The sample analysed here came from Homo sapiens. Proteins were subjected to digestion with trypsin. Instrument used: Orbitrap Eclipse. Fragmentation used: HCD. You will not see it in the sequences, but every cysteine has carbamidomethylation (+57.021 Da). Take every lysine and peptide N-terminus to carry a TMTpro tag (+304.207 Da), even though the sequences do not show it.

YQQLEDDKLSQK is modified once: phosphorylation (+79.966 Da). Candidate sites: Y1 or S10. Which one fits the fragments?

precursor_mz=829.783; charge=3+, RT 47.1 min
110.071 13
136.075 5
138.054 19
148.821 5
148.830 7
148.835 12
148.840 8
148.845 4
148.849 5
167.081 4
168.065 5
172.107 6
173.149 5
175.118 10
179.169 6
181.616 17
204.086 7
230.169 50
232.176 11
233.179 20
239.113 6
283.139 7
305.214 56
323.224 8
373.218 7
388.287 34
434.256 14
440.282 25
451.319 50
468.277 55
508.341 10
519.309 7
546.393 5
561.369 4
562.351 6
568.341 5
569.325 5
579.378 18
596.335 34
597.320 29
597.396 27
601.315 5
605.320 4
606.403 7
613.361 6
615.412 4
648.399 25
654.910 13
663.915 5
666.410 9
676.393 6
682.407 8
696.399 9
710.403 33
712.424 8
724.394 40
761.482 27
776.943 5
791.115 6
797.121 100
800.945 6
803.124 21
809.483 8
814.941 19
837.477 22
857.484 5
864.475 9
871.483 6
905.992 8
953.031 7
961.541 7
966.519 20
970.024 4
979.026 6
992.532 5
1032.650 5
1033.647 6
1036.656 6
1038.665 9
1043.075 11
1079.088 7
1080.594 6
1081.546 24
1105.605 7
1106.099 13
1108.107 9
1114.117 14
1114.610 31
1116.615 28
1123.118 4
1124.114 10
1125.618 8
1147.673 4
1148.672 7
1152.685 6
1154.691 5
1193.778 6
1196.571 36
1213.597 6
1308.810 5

When tested against b1 at 468.277, b3 at 724.394 and b7 at 1196.571, the placement at S10 holds and the placement at Y1 does not. YQQLEDDKLS(+79.97)QK, modified at S10.

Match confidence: very high
Marked peaks:
mz,ion
136.08,Y immonium
305.21,intact tag
440.28,a1
451.32,y1
468.28,b1
546.39,int(KL)
561.37,y2-H2O
562.35,y2-NH3
568.34,a2
579.38,y2
596.34,b2
597.40,y5-H3PO4++
648.40,y3-H3PO4
654.91,y6-H3PO4++
696.40,a3
712.42,y7-H3PO4++
724.39,b3
761.48,y4-H3PO4
776.94,y8-H3PO4++
797.12,precursor-H3PO4+++
809.48,a4
814.94,b8++
837.48,b4
871.48,b9++
905.99,b10-H3PO4++
961.54,y11-H3PO4++
966.52,b5
970.02,b11-H3PO4++
1081.55,b6
1193.78,y5-H3PO4
1196.57,b7
1308.81,y6-H3PO4